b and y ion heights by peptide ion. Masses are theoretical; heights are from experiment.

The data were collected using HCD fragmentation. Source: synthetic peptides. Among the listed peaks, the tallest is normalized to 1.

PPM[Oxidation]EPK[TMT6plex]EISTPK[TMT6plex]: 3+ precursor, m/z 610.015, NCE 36
  195.113 ... 0.04 (b2)
  237.168 ... 0.05 (y2^2)
  287.692 ... 0.01 (y3^2)
  342.148 ... 0.04 (b3)
  376.276 ... 0.08 (y1)
  463.254 ... 0.01 (b6^2)
  471.191 ... 0.05 (b4)
  473.328 ... 0.54 (y2)
  527.776 ... 0.06 (b7^2)
  574.376 ... 0.11 (y3)
  627.834 ... 0.01 (b9^2)
  630.900 ... 0.05 (y7^2)
  661.408 ... 0.41 (y4)
  679.426 ... 1.00 (y8^2)
  743.948 ... 0.28 (y9^2)
  774.492 ... 0.11 (y5)
  817.465 ... 0.10 (y10^2)
  865.992 ... 0.12 (y11^2)
  903.535 ... 0.06 (y6)

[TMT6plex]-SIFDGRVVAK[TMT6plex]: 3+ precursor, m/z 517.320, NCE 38
  317.202 ... 0.06 (b1)
  376.276 ... 0.08 (y1)
  429.790 ... 1.00 (y6^2)
  430.286 ... 0.46 (b2)
  447.313 ... 0.18 (y2)
  453.256 ... 0.09 (b6^2)
  487.303 ... 0.01 (y7^2)
  546.381 ... 0.10 (y3)
  560.837 ... 0.02 (y8^2)
  577.355 ... 0.04 (b3)
  617.379 ... 0.02 (y9^2)
  645.450 ... 0.06 (y4)
  692.382 ... 0.25 (b4)
  749.403 ... 0.01 (b5)

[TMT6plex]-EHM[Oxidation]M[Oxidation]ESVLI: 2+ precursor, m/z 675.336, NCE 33
  245.186 ... 0.12 (y2)
  359.213 ... 0.02 (b1)
  395.675 ... 0.13 (b4^2)
  460.196 ... 0.57 (b5^2)
  496.272 ... 0.10 (b2)
  503.712 ... 1.00 (b6^2)
  553.246 ... 0.31 (b7^2)
  609.788 ... 0.07 (b8^2)
  643.307 ... 0.07 (b3)
  790.343 ... 0.02 (b4)
  919.385 ... 0.02 (b5)
  1006.417 ... 0.04 (b6)
  1105.486 ... 0.06 (b7)

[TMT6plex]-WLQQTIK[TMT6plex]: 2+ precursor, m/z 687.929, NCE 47
  376.276 ... 0.73 (y1)
  416.250 ... 1.00 (b1)
  489.360 ... 0.21 (y2)
  529.334 ... 0.35 (b2)
  590.407 ... 0.16 (y3)
  657.392 ... 0.22 (b3)
  718.466 ... 0.05 (y4)
  785.451 ... 0.11 (b4)
  846.525 ... 0.03 (y5)
  886.498 ... 0.04 (b5)
  959.609 ... 0.02 (y6)

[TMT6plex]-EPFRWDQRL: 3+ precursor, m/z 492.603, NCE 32
  132.102 ... 0.02 (y1)
  359.213 ... 0.18 (b1)
  380.221 ... 0.09 (b4^2)
  416.262 ... 0.46 (y3)
  456.266 ... 0.05 (b2)
  473.261 ... 0.09 (b5^2)
  530.774 ... 1.00 (b6^2)
  559.299 ... 0.12 (y8^2)
  594.804 ... 0.06 (b7^2)
  717.368 ... 0.08 (y5)

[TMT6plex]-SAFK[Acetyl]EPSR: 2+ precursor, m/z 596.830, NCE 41
  175.119 ... 0.57 (y1)
  262.151 ... 0.03 (y2)
  317.202 ... 0.27 (b1)
  353.210 ... 0.05 (b4^2)
  359.204 ... 1.00 (y3)
  388.239 ... 0.31 (b2)
  417.732 ... 0.01 (b5^2)
  488.246 ... 0.07 (y4)
  535.308 ... 0.29 (b3)
  658.352 ... 0.06 (y5)
  705.413 ... 0.36 (b4)
  805.420 ... 0.07 (y6)
  834.456 ... 0.38 (b5)
  876.457 ... 0.10 (y7)
  931.509 ... 0.01 (b6)

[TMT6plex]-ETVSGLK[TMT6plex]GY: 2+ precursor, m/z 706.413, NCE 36
  182.081 ... 0.04 (y1)
  359.213 ... 0.75 (b1)
  460.260 ... 0.71 (b2)
  559.329 ... 0.58 (b3)
  587.366 ... 0.54 (b7^2)
  596.361 ... 0.71 (y3)
  615.877 ... 0.39 (b8^2)
  646.361 ... 0.47 (b4)
  703.382 ... 0.66 (b5)
  709.445 ... 0.16 (y4)
  766.466 ... 0.56 (y5)
  816.466 ... 0.62 (b6)
  853.498 ... 1.00 (y6)
  952.567 ... 0.37 (y7)
  1053.614 ... 0.68 (y8)

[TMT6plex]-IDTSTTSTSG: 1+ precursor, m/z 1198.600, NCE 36
  163.071 ... 0.01 (y2)
  343.254 ... 0.35 (b1)
  458.281 ... 1.00 (b2)
  559.329 ... 0.28 (b3)
  646.361 ... 0.28 (b4)
  747.409 ... 0.17 (b5)
  848.456 ... 0.10 (b6)
  935.488 ... 0.07 (b7)
  1036.536 ... 0.03 (b8)
  1123.568 ... 0.01 (b9)

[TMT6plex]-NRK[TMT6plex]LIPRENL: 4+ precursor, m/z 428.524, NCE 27
  132.102 ... 0.62 (y1)
  250.661 ... 0.38 (b2^2)
  286.529 ... 0.33 (b3^3)
  314.674 ... 0.08 (y5^2)
  324.224 ... 0.25 (b4^3)
  361.918 ... 0.88 (b5^3)
  394.269 ... 0.12 (b6^3)
  446.303 ... 0.12 (b7^3)
  456.628 ... 0.12 (y9^3)
  606.387 ... 0.29 (y8^2)
  628.341 ... 1.00 (y5)
  854.509 ... 0.12 (y7)

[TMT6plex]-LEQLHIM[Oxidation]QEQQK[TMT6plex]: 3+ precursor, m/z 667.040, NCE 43
  343.254 ... 0.14 (b1)
  376.276 ... 0.40 (y1)
  425.753 ... 0.39 (b5^2)
  472.297 ... 0.30 (b2)
  482.295 ... 0.07 (b6^2)
  504.334 ... 0.19 (y2)
  555.813 ... 0.02 (b7^2)
  600.355 ... 1.00 (b3)
  619.842 ... 0.03 (b8^2)
  632.393 ... 0.18 (y3)
  713.440 ... 0.93 (b4)
  761.435 ... 0.12 (y4)
  850.498 ... 0.14 (b5)
  889.494 ... 0.09 (y5)
  963.582 ... 0.03 (b6)

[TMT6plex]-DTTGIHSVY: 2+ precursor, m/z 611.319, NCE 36
  182.081 ... 0.05 (y1)
  345.197 ... 0.04 (b1)
  427.732 ... 0.28 (b6^2)
  446.245 ... 0.03 (b2)
  471.248 ... 0.20 (b7^2)
  505.241 ... 0.03 (y4)
  520.782 ... 0.02 (b8^2)
  547.292 ... 0.05 (b3)
  604.314 ... 0.59 (b4)
  717.398 ... 1.00 (b5)
  854.457 ... 0.03 (b6)

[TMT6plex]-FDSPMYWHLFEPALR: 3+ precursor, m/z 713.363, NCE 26
  175.119 ... 0.10 (y1)
  456.293 ... 0.35 (y4)
  491.777 ... 0.53 (y8^2)
  492.266 ... 0.36 (b2)
  579.298 ... 0.06 (b3)
  584.817 ... 0.19 (y9^2)
  585.336 ... 0.26 (y5)
  647.300 ... 1.00 (b8^2)
  666.348 ... 0.06 (y10^2)
  703.842 ... 0.79 (b9^2)
  732.404 ... 0.99 (y6)
  777.376 ... 0.12 (b10^2)
  780.395 ... 0.01 (y12^2)
  807.391 ... 0.22 (b5)
  823.911 ... 0.10 (y13^2)
  841.897 ... 0.24 (b11^2)
  845.488 ... 0.61 (y7)
  925.942 ... 0.03 (b13^2)
  970.454 ... 0.32 (b6)
  982.547 ... 0.22 (y8)
  1156.533 ... 0.21 (b7)
  1168.626 ... 0.03 (y9)

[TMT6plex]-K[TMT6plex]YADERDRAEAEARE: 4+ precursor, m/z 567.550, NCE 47
  148.060 ... 0.24 (y1)
  288.143 ... 0.08 (y5^2)
  294.218 ... 0.22 (b1^2)
  304.162 ... 0.16 (y2)
  375.199 ... 1.00 (y3)
  375.749 ... 0.10 (b2^2)
  401.534 ... 0.19 (y10^3)
  411.268 ... 0.15 (b3^2)
  444.548 ... 0.10 (y11^3)
  466.233 ... 0.20 (y8^2)
  468.781 ... 0.89 (b4^2)
  504.241 ... 0.14 (y4)
  523.747 ... 0.09 (y9^2)
  533.303 ... 0.12 (b5^2)
  564.974 ... 0.04 (b10^3)
  575.278 ... 0.49 (y5)
  587.428 ... 0.10 (b1)
  601.797 ... 0.04 (y10^2)
  668.867 ... 0.06 (b7^2)
  704.321 ... 0.15 (y6)
  775.358 ... 0.22 (y7)
  782.436 ... 0.14 (b9^2)
  936.555 ... 0.13 (b4)

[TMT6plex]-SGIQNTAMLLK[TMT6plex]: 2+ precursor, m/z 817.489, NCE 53
  317.202 ... 0.54 (b1)
  374.224 ... 1.00 (b2)
  376.276 ... 0.27 (y1)
  487.308 ... 0.47 (b3)
  489.360 ... 0.13 (y2)
  602.444 ... 0.04 (y3)
  615.366 ... 0.30 (b4)
  729.409 ... 0.21 (b5)
  733.484 ... 0.02 (y4)
  830.457 ... 0.12 (b6)
  901.494 ... 0.07 (b7)